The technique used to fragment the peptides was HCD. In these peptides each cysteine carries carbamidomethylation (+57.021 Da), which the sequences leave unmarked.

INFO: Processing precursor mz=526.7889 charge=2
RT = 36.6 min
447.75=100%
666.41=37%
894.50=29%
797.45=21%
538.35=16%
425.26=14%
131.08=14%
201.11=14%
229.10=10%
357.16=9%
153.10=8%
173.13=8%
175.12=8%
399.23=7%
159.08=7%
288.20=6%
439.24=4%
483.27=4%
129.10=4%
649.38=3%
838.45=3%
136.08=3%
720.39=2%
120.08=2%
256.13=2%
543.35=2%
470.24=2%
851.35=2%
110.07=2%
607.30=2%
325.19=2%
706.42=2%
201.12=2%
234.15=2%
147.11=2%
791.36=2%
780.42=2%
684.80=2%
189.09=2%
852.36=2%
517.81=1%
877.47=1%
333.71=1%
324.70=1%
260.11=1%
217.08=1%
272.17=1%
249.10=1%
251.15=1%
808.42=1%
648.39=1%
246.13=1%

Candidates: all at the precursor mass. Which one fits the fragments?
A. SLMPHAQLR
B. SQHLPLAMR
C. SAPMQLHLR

C
Ion types: b and y; matched: 4 for A, 2 for B and 13 for C.

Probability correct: 0.99
Fragment annotation:
175.12 y1
288.20 y2
425.26 y3
538.35 y4
666.41 y5
333.71 y5^2
797.45 y6
399.23 y6^2
894.50 y7
447.75 y7^2
483.27 y8^2
159.08 b2
256.13 b3
649.38 y5-NH3
325.19 y5-NH3^2
780.42 y6-NH3
877.47 y7-NH3
439.24 y7-NH3^2
131.08 a2
201.11 internal PM-CO
229.10 internal PM
251.15 internal LH
260.11 internal MQ
357.16 internal PMQ
470.24 internal PMQL
607.30 internal PMQLH
720.39 internal PMQLHL
110.07 immonium H